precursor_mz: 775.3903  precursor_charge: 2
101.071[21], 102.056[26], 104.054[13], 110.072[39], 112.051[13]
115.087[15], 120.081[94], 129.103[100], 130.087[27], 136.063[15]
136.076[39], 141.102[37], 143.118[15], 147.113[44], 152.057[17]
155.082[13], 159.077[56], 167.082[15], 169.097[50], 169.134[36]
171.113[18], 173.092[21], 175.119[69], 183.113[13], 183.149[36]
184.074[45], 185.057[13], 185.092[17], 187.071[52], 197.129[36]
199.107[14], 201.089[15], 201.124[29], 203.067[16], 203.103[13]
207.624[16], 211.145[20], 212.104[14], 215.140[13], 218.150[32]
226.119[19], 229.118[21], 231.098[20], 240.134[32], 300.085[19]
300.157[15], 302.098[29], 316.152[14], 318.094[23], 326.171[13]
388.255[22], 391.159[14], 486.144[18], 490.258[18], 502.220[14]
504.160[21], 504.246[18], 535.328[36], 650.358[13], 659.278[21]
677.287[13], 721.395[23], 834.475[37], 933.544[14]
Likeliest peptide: DADSDLVLADFGIAK
Match confidence: 0.99
Chemical formula: C68H108N16O25; Explained intensity: 43%; Cleavages seen: 11 of 14; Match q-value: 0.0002; Source protein: calcium/calmodulin-dependent protein kinase (camk-1, V5IQT6); Protein's organism: Neurospora crassa; Measured neutral mass: 1548.766 Da
Assignments: imm F at 120.081; y1-H2O at 129.103; y1-NH3 at 130.087; y1 at 147.113; a2 at 159.077; b2 at 187.071; y2-NH3 at 201.124; y2 at 218.150; int DSD-H2O at 300.085; int LAD at 300.157; b3 at 302.098; int SDL at 316.152; int DSD at 318.094; y4 at 388.255; b5-H2O at 486.144; b5 at 504.160; y5 at 535.328; y6 at 650.358; y7 at 721.395; y8 at 834.475; y9 at 933.544

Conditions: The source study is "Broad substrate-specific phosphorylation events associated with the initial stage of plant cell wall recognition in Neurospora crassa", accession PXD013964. Source species: Neurospora crassa. Proteolysis: trypsin. Spectra were acquired on Q Exactive.